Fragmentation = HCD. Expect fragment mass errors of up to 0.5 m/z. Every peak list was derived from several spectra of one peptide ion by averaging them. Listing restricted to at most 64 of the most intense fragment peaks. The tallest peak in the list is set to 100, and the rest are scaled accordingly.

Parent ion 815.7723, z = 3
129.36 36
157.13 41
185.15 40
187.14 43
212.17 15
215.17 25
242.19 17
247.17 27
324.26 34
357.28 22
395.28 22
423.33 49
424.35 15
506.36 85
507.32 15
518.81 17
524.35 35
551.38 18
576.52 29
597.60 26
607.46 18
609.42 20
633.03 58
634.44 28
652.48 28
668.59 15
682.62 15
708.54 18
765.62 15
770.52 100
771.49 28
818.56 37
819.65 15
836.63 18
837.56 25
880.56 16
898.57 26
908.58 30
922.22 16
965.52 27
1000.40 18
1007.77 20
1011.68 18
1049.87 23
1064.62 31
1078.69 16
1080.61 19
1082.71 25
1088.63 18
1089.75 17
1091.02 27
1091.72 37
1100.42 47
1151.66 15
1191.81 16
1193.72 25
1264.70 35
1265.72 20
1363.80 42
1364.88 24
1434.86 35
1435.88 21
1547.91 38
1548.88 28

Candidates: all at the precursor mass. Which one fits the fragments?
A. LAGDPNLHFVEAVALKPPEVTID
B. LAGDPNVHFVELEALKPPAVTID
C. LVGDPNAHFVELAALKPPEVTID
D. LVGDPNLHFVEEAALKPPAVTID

It's A: LAGDPNLHFVEAVALKPPEVTID. The number of matched b and y ions is 24 for A, 7 for B, 15 for C and 6 for D.

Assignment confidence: 99%
Assigned peaks: y7 (770.52) | y9(2+) (506.36) | b12(2+) (633.03) | b21(2+) (1100.42) | b13 (1363.80) | a2 (157.13) | b2 (185.15) | b15 (1547.91) | b8 (818.56) | b14 (1434.86) | b12 (1264.70) | b10 (1064.62) | y5 (576.52) | y7 M+1 (771.49) | b15 M+1 (1548.88) | b9 (965.52) | y2 (247.17) | b11(2+) (597.60) | y8 (898.57) | y10 (1082.71) | b11 (1193.72) | b13 M+1 (1364.88) | b20(2+) (1049.87) | b4 (357.28) | b14 M+1 (1435.88) | b12 M+1 (1265.72) | b19(2+) (1000.40) | y9 (1011.68) | b6-NH3 (551.38) | b3 (242.19) | y8-H2O (880.56) | b8 M+1 (819.65) | b13(2+) or y13-H2O(2+) (682.62)